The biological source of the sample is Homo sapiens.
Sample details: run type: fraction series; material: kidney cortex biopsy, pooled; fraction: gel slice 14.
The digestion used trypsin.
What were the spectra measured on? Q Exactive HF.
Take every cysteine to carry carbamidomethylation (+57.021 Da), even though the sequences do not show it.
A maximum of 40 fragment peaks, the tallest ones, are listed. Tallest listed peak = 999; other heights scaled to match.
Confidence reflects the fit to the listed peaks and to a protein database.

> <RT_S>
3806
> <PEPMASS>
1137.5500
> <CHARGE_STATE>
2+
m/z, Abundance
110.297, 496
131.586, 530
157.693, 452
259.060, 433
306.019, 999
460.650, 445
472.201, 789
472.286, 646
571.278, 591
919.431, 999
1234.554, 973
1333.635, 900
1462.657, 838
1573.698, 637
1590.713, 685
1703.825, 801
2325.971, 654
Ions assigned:
472.286  y4
919.431  y8
1234.554  y11 +DTV
1333.635  y12 +V
1462.657  y13 +E
1590.713  y14 +Q
1703.825  y15 +I
472.201  b5
571.278  b6 +V
1573.698  y14-NH3
Best match: VAGDEVIQEVDTVASECPSLR
Assignment confidence: 0.90
Other contenders: none
Modifications: only the fixed ones | Calculated monoisotopic mass: 2273.0845 Da | Measured neutral mass: 2273.085 Da | Residues the ladder does not order: V1-E5, D11-V13, A14-C17, P18-R21